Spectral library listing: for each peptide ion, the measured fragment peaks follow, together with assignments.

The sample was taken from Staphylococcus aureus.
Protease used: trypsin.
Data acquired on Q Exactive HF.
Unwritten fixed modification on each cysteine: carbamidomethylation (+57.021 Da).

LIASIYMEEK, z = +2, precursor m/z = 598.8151
84.045 4 "imm. E-H2O"
84.081 3 "imm. K-NH3"
86.097 48 "imm. L/I"
91.055 2
104.053 1 "imm. M"
110.072 9
113.071 2
120.081 29
129.103 4 "y1-H2O"
130.086 2 "y1-NH3"
131.082 12
136.076 74 "imm. Y"
141.066 3
147.113 3 "y1"
157.134 2
158.093 1
159.077 46
166.087 61
169.134 2
173.129 2
175.119 8
177.102 4
187.144 3
195.088 2
197.129 2
199.108 2
199.181 12 "a2"
201.124 1
215.139 9
221.092 5
223.108 38
227.103 9
227.176 3 "b2"
235.119 6
249.160 100
254.150 4 "IAS-H2O internal"
258.145 2 "y2-H2O"
272.161 3 "IAS internal"
276.155 2 "y2"
277.155 35
278.151 1
279.134 4
281.113 2
306.145 4
324.156 18
326.171 4
332.197 1
334.140 3
334.174 2
346.152 9
360.192 2
373.256 3
378.202 5
387.186 2 "y3-H2O"
389.219 2
390.167 2
417.214 2
419.229 5
425.239 1
435.224 3 "ASIY internal"
536.239 2 "y4"
552.258 1
699.303 2 "y5"
970.459 2 "y8"
Estimated confidence: very likely, 95%